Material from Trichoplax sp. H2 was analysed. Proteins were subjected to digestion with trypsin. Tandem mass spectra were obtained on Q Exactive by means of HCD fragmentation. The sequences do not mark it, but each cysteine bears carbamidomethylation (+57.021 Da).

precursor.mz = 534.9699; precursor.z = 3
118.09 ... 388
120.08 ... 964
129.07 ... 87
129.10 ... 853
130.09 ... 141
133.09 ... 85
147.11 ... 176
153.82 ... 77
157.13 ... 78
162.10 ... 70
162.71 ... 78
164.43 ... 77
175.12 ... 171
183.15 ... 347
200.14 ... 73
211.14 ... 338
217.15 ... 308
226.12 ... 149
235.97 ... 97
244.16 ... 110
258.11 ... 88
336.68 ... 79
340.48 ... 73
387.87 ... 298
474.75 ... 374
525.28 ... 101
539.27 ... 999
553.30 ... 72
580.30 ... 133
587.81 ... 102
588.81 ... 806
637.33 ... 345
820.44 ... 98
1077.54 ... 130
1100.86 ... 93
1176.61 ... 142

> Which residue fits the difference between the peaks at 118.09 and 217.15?
Delta = 99.06; match: valine (V) (residue mass 99.07).

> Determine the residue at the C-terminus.
It is valine (V).

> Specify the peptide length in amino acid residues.
Number of residues: 14.

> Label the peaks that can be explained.
118.09 (y1); 217.15 (y2); 820.44 (b7); 474.75 (b8^2); 1077.54 (b9); 539.27 (b9^2); 1176.61 (b10); 588.81 (b10^2); 637.33 (b11^2); 580.30 (b10-17^2); 183.15 (internal PL-28); 211.14 (internal PL); 258.11 (internal QE)

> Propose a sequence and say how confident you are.
GHRIENIQEVPLVV (confident)

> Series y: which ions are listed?
y1 and y2.

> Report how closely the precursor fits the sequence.
The mass error is -0.7 ppm, as the calculated m/z is 534.9703.

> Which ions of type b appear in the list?
b7, b8, b9, b10 and b11.